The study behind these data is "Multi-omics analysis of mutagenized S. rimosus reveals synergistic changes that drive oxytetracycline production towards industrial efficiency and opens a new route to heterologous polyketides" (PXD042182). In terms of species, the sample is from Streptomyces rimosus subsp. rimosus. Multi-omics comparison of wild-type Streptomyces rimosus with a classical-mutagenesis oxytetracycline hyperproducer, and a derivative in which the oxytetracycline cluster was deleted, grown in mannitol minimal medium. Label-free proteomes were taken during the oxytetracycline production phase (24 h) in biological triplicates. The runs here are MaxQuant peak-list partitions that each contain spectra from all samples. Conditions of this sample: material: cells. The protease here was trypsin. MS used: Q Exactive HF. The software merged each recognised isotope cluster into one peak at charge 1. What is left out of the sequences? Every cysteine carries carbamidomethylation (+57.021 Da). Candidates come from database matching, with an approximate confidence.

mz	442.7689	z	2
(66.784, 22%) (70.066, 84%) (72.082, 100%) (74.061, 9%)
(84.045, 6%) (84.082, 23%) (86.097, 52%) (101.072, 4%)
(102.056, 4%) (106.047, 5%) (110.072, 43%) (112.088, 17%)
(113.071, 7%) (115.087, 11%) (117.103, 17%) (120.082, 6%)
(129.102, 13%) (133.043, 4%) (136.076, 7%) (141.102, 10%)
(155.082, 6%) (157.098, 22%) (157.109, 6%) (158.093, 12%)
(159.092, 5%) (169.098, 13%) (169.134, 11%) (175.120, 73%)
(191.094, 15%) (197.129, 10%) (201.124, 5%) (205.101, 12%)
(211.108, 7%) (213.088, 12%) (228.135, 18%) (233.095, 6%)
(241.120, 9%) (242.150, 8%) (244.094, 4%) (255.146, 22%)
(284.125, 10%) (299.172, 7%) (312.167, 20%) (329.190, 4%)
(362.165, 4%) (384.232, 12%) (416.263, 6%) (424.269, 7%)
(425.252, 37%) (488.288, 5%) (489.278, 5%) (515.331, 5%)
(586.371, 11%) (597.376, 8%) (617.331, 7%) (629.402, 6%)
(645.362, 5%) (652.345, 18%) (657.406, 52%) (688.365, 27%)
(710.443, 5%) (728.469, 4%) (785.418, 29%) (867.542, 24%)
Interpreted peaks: 72.08 (immonium V), 84.05 (immonium Q-17), 86.10 (immonium L/I), 101.07 (immonium Q), 112.09 (immonium R-17), 157.11 (y1-18), 158.09 (y1-17), 175.12 (y1), 211.11 (b2-17), 228.14 (b2), 242.15 (int. AAV), 299.17 (b3), 416.26 (y4), 515.33 (y5), 586.37 (y6), 657.41 (y7)
Best match: VQAAVIAGR
Reliability: confident
Mods: none | Formula: C38H69N13O11 | Calculated monoisotopic mass: 883.5240 Da | Intensity explained: 37% | Protein match: Transcriptional regulatory protein DevR (DosR) (devR2, A0ABY3Z3G9) | Position in protein: 226-234 | Species: Streptomyces rimosus | Observed mass: 883.523 Da | Stretches of unproven order: V1-Q2, I6-G8